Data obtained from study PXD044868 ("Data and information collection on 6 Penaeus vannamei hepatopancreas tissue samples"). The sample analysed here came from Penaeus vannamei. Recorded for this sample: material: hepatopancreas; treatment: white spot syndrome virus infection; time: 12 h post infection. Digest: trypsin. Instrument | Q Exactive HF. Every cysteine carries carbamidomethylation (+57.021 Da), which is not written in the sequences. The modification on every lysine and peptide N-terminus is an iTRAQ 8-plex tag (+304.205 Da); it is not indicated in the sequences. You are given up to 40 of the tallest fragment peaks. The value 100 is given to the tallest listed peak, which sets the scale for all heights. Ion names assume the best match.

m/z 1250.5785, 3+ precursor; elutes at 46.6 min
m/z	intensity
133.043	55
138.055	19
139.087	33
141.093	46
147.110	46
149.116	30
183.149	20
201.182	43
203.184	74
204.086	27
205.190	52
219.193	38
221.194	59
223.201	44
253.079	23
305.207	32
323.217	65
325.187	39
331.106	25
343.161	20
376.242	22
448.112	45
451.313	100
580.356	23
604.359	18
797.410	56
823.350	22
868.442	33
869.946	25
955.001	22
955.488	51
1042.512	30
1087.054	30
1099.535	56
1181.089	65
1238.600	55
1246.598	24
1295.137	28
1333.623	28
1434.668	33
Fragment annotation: imm. C(cam) = 133.043, internal PLN = 325.187, internal NLN[Deamidated] = 343.161, internal CN[Deamidated]GD = 448.112, y(1) = 451.313, y(2) = 580.356, y(4) = 797.410, y(5) = 868.442, y(6) = 955.488, y(7) = 1042.512, y(8) = 1099.535, y(9) = 1246.598, y(10) = 1333.623, y(11) = 1434.668
First choice: STCN[Deamidated]GDSGGPLNLN[Deamidated]GMTYGITSFGSSAGCEK (possible, 55%); alternatively STCN[Deamidated]GDSGGPLNLNGMTYGITSFGSSAGCEK as its M+1 isotope (unlikely, 10%); alternatively STCNGDSGGPLN[Deamidated]LN[Deamidated]GMTYGITSFGSSAGCEK (unlikely, 10%); alternatively STCN[Deamidated]GDSGGPLN[Deamidated]LNGMTYGITSFGSSAGCEK (unlikely, 5%)